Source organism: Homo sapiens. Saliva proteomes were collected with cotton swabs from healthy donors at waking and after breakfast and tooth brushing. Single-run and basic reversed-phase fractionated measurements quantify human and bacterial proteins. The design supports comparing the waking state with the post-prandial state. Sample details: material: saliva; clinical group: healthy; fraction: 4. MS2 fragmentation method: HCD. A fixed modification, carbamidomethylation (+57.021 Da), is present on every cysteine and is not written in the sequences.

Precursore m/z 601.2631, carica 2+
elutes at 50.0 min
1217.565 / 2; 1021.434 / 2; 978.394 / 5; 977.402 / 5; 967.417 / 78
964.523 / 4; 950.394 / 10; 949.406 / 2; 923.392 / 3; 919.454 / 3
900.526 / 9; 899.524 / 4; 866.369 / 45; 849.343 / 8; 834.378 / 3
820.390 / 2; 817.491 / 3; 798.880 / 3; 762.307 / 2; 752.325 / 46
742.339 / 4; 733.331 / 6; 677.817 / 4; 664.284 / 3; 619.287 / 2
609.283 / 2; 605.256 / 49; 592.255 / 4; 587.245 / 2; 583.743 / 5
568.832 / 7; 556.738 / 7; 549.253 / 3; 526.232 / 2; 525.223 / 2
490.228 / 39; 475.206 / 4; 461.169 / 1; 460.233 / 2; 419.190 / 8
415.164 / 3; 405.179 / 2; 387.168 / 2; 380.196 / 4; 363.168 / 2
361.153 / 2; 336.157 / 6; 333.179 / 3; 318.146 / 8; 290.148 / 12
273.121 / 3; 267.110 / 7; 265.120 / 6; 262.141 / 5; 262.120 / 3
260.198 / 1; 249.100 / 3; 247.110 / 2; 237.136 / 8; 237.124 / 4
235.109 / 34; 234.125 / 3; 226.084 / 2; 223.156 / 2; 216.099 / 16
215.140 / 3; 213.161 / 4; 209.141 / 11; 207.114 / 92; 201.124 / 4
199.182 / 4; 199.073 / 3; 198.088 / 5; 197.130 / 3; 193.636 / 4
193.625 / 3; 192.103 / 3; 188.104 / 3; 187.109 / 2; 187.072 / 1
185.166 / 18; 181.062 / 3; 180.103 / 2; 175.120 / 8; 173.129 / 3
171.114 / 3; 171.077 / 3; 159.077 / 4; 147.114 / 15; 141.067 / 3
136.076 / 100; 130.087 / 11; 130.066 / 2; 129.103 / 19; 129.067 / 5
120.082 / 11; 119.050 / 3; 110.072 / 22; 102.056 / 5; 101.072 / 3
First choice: AYTNFDAERD
P(correct): 0.99
Monoisotopic mass: 1200.5047 Da | Precursor error: +5.8 ppm | Cleavages seen: 7 of 9
Interpreted peaks: 290.148 [y2], 419.190 [y3], 490.228 [y4], 605.256 [y5], 752.325 [y6], 866.369 [y7], 967.417 [y8], 235.109 [b2], 336.157 [b3], 273.121 [y2-NH3], 587.245 [y5-H2O], 849.343 [y7-NH3], 949.406 [y8-H2O], 950.394 [y8-NH3], 475.206 [y8-H2O++], 556.738 [y9-H2O++], 318.146 [b3-H2O], 526.232 [b9-NH3++], 207.114 [a2], 592.255 [parent-H2O++], 159.077 [int DA-CO], 187.072 [int DA], 188.104 [int TN-CO], 198.088 [int TN-H2O], 216.099 [int TN], 234.125 [int NF-CO], 237.124 [int YT-CO], 247.110 [int YT-H2O], 262.120 [int NF], 265.120 [int YT], 363.168 [int TNF], 102.056 [Imm-E], 120.082 [Imm-F], 136.076 [Imm-Y]